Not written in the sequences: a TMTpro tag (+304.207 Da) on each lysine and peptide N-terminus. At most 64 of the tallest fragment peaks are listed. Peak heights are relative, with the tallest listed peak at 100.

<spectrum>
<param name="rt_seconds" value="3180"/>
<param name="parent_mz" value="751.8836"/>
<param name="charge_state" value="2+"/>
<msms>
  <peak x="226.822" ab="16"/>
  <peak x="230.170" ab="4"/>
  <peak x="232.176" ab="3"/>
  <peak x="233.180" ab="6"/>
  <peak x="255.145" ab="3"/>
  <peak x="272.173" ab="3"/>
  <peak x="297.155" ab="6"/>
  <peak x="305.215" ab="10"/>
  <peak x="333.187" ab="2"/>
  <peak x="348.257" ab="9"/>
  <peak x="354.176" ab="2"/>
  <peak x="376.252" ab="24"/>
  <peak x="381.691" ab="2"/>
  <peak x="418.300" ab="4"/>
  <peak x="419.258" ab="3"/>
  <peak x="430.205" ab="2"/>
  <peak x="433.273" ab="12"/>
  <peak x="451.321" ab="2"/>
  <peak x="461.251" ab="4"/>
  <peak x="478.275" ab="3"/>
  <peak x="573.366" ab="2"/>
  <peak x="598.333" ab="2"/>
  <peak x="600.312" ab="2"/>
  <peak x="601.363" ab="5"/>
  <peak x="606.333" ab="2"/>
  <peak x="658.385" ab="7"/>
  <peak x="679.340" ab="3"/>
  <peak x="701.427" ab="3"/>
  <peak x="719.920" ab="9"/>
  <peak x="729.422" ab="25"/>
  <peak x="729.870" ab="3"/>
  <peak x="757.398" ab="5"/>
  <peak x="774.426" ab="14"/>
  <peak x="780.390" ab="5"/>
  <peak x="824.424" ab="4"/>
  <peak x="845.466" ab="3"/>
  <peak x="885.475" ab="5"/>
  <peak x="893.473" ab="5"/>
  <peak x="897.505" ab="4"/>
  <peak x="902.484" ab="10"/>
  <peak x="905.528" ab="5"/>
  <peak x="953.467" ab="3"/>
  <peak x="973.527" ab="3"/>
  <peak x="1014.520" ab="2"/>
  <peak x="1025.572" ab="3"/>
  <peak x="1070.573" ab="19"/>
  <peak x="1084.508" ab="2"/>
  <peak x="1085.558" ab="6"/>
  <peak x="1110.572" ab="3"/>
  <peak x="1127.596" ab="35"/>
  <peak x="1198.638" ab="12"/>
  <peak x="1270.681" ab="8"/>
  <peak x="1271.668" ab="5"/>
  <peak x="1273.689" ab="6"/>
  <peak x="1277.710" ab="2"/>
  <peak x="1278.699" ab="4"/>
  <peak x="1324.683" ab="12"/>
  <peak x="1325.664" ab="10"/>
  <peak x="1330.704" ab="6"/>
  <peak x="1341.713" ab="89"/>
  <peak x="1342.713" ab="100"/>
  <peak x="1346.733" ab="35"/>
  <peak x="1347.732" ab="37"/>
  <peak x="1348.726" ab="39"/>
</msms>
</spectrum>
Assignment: NMQ[+0.9840]TLYNTGR
Posterior probability: 0.80
Explained peaks:
305.215	whole tag
780.390	b4+
893.473	b5+
824.424	y7+
679.340	b3+
953.467	y8+
419.258	b1+
1084.508	y9+
430.205	y4-NH3+
333.187	y3+

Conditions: Proteolysis was carried out with trypsin. The measurements were made on Orbitrap Fusion Lumos.